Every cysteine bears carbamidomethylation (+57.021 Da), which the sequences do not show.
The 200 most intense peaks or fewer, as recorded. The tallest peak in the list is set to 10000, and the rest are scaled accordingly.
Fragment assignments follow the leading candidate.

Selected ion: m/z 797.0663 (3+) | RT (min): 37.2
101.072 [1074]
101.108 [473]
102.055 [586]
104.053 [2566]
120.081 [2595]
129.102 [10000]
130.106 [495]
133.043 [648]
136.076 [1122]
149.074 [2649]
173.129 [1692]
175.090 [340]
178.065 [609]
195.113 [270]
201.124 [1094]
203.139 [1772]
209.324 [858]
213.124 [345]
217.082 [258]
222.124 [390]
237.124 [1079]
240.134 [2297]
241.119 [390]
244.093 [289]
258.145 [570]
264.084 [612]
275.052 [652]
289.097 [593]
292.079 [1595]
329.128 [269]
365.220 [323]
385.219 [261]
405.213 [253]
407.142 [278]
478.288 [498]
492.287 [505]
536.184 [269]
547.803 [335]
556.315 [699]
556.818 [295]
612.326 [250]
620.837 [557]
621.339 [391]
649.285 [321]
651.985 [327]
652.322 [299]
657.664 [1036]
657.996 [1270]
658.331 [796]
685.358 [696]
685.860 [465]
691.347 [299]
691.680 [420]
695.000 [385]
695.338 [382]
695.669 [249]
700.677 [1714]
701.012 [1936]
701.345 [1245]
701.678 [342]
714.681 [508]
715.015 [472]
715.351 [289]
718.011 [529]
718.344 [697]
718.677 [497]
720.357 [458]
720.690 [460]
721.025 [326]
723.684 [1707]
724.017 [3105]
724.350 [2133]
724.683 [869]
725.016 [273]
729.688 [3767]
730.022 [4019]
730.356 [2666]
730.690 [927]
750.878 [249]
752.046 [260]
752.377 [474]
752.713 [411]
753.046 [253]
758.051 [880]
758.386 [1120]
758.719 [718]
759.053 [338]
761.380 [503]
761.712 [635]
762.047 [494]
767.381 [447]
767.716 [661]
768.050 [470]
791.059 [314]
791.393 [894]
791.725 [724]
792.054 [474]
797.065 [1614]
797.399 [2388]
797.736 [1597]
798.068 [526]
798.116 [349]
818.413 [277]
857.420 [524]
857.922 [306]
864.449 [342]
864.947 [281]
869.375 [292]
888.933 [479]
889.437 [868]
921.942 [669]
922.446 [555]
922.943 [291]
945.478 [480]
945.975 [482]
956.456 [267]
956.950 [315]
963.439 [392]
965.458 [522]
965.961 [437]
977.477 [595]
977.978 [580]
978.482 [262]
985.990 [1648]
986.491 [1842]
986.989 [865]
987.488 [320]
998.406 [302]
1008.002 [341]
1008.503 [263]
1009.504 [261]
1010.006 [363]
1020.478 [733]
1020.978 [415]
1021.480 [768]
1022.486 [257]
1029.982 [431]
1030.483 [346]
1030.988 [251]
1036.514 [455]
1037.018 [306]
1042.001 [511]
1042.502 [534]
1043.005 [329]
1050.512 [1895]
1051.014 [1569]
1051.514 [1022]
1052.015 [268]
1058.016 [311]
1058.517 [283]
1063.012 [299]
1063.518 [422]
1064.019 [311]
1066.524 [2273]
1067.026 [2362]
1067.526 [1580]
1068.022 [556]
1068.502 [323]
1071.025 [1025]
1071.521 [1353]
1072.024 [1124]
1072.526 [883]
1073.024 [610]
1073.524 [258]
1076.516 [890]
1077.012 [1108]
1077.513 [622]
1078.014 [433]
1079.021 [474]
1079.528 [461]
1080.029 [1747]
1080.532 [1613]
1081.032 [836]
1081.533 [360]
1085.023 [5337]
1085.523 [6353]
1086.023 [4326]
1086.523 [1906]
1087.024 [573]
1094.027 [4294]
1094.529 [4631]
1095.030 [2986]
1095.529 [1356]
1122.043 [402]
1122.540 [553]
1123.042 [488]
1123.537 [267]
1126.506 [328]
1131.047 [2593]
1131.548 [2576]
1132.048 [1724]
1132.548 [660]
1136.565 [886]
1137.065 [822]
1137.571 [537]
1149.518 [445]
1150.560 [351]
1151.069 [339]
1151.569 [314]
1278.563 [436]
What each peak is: 101.072 immonium Q | 101.108 a1+ | 102.055 immonium E | 104.053 immonium M | 203.139 y2+ | 240.134 b2-H2O+ | 241.119 b2-NH3+ | 258.145 b2+ | 385.219 b6++ | 492.287 b8++ | 547.803 b9-NH3++ | 556.315 b9++ | 556.818 b9++ isotope | 612.326 b10-NH3++ | 620.837 b10++ | 621.339 b10++ isotope | 685.358 b11++ | 685.860 b11++ isotope | 750.878 b12++ | 791.059 precursor-H2O+++ | 791.393 precursor-NH3+++ | 791.725 precursor-NH3+++ isotope | 792.054 precursor-NH3+++ 2nd isotope | 797.065 precursor+++ | 797.399 precursor+++ isotope | 797.736 precursor+++ 2nd isotope | 798.068 precursor+++ 3rd isotope | 864.449 b14++ | 864.947 b14++ isotope | 888.933 y15++ | 889.437 y8+ | 945.478 y16++ | 945.975 y16++ isotope | 977.477 b16-NH3++ | 977.978 b16-NH3++ isotope | 978.482 b16-NH3++ 2nd isotope | 985.990 b16++ | 986.491 b16++ isotope | 986.989 b16++ 2nd isotope | 987.488 b16++ 3rd isotope | 1020.478 y9+ | 1021.480 y9+ isotope | 1022.486 y9+ 2nd isotope | 1042.001 b17-NH3++ | 1042.502 b17-NH3++ isotope | 1043.005 b17-NH3++ 2nd isotope | 1050.512 b17++ | 1051.014 b17++ isotope | 1051.514 b17++ 2nd isotope | 1052.015 b17++ 3rd isotope | 1058.016 y18-NH3++ | 1058.517 y18-NH3++ isotope | 1066.524 y18++ | 1067.026 y18++ isotope | 1067.526 y18++ 2nd isotope | 1068.022 y18++ 3rd isotope | 1085.023 b18-H2O++ | 1085.523 b18-H2O++ isotope | 1086.023 b18-H2O++ 2nd isotope | 1086.523 b18-H2O++ 3rd isotope | 1094.027 b18++ | 1094.529 b18++ isotope | 1095.030 b18++ 2nd isotope | 1095.529 b18++ 3rd isotope | 1122.043 y19-H2O++ | 1122.540 y19-H2O++ isotope | 1123.042 y19-H2O++ 2nd isotope | 1123.537 y19-H2O++ 3rd isotope | 1131.047 y19++ | 1131.548 y19++ isotope | 1132.048 y19++ 2nd isotope | 1132.548 y19++ 3rd isotope | 1149.518 y10+ | 1150.560 b19++ | 1151.069 b19++ isotope | 1151.569 b19++ 2nd isotope | 1278.563 y11+
Call: KENQIRTLQEEMARQDESIA
P(correct): 99%
Close rivals: none in contention
Modifications: none
Elemental formula: C97H165N31O37S
Calculated monoisotopic mass: 2388.1703 Da
Precursor mass error: +2.8 ppm
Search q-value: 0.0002
Neutral mass: 2388.177 Da
Stretches of unproven order: N3-Q4, T7-L8, A13-R14, Q15-D16

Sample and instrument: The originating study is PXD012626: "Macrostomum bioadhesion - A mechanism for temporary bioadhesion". This sample is of Macrostomum lignano origin. Sample conditions: strain: DV1; material: tail tissue; extract: deglycosylated. Digestion enzyme: Lys-N. Instrument = Q Exactive; fragmentation = HCD.